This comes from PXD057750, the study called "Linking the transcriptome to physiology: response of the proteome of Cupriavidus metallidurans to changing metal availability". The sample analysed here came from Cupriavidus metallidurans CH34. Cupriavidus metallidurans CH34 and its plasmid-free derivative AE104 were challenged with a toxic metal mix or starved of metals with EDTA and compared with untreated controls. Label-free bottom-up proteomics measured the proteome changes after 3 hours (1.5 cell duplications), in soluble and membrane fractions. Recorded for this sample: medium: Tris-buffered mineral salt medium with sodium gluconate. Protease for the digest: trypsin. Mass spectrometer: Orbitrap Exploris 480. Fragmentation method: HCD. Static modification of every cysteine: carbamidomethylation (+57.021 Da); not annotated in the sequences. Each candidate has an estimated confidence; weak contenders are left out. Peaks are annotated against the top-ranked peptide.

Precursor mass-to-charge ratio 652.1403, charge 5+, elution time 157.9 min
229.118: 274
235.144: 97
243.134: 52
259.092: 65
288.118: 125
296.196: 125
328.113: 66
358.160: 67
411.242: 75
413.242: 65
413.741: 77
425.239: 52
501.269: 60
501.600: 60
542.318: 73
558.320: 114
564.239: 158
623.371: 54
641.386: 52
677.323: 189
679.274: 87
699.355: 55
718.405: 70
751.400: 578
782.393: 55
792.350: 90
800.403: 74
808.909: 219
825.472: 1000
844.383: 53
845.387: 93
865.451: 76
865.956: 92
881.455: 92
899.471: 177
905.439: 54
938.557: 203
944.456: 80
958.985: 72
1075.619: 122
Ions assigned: [(411.242, "y3 +VHR"), (558.320, "y4 +F"), (825.472, "y7 +PGI"), (413.242, "y7²⁺"), (938.557, "y8 +L"), (1075.619, "y9 +H"), (751.400, "y13²⁺"), (501.269, "y13³⁺"), (808.909, "y14²⁺ +D"), (865.451, "y15²⁺ +I"), (542.318, "b5"), (641.386, "b6 +V"), (899.471, "b8 +EE"), (800.403, "y14-NH3²⁺"), (296.196, "b3-H2O"), (623.371, "b6-H2O"), (881.455, "b8-H2O"), (229.118, "VE internal"), (243.134, "EI internal"), (259.092, "EE internal"), (288.118, "ETG internal"), (328.113, "DPD internal"), (358.160, "EVE internal"), (564.239, "PDDVH internal"), (677.323, "PDDVHL internal"), (501.600, "y13³⁺ iso1"), (865.956, "y15²⁺ iso1")]
Possible sequences: {"ITVVEVEEIVETGEIDPDDVHLPGIFVHR": "90%"}
PTMs: none; Calculated mass: 3255.6663 Da; Precursor mass error: -0.4 ppm; Bonds covered: 11 of 28; Protein's organism: Cupriavidus metallidurans; Order taken from the database: I1-E5, I9-E14, P17-V20, P23-I25, V27-R29